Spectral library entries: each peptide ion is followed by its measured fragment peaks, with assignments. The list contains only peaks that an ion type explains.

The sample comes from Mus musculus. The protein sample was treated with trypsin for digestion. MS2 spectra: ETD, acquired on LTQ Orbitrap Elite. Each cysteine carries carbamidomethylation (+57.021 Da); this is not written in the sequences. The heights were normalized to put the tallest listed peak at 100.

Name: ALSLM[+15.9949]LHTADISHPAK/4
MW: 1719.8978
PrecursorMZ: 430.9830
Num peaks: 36
131.0938 10 z1
202.1310 57 z2
202.1544 23 c2
289.1877 78 c3
318.6830 15 z6²⁺
376.1969 47 z7²⁺
402.2722 66 c4
411.7162 11 z8²⁺
436.2440 52 z4
462.2401 50 z9²⁺
486.2728 81 c9²⁺
523.2781 26 z5
530.7686 71 z10²⁺
543.7867 31 c10²⁺
549.3052 10 c5
587.3126 14 z11²⁺
600.3289 23 c11²⁺
636.3608 46 z6
643.8432 38 c12²⁺
660.8303 46 z12²⁺
662.3972 62 c6
717.3713 74 z13²⁺
751.3876 67 z7
760.8954 100 c14²⁺
796.4191 74 c15²⁺
799.4534 39 c7
822.4296 9 z8
900.4953 13 c8
923.4702 13 z9
924.4706 15 z9 13C
939.4963 8 y9
971.5370 45 c9
1086.5621 18 c10
1174.6254 9 z11+H
1321.6526 20 z12+H
1520.7847 8 c14
Estimated probability: 0.99

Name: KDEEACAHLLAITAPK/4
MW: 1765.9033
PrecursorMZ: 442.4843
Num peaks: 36
146.1293 23 c1
261.1567 41 c2
299.1849 100 z3
315.2034 29 y3
390.1994 77 c3
400.2330 42 z4
479.7079 17 c8²⁺
513.3151 14 z5
519.2425 60 c4
529.3360 6 y5
536.2492 47 c9²⁺
592.7923 59 c10²⁺
625.3470 51 z12²⁺
628.3087 15 c11²⁺
684.8528 38 c12²⁺
689.8689 62 z13²⁺
697.4394 41 z7
735.3772 89 c13²⁺
750.3170 5 c6
754.3896 33 z14²⁺
810.5260 20 z8
811.9068 26 z15²⁺
819.4252 16 c15²⁺
819.9247 20 c15²⁺ 13C
821.3508 7 c7
958.4061 9 c8
1071.4866 8 c9
1184.5809 10 c10
1250.7000 23 z12+H
1368.6917 7 c12
1378.7317 6 z13
1379.7439 29 z13+H
1469.7402 7 c13
1508.7781 13 z14+H
1623.8179 8 z15+H
1638.8276 6 y15
Estimated probability: 0.99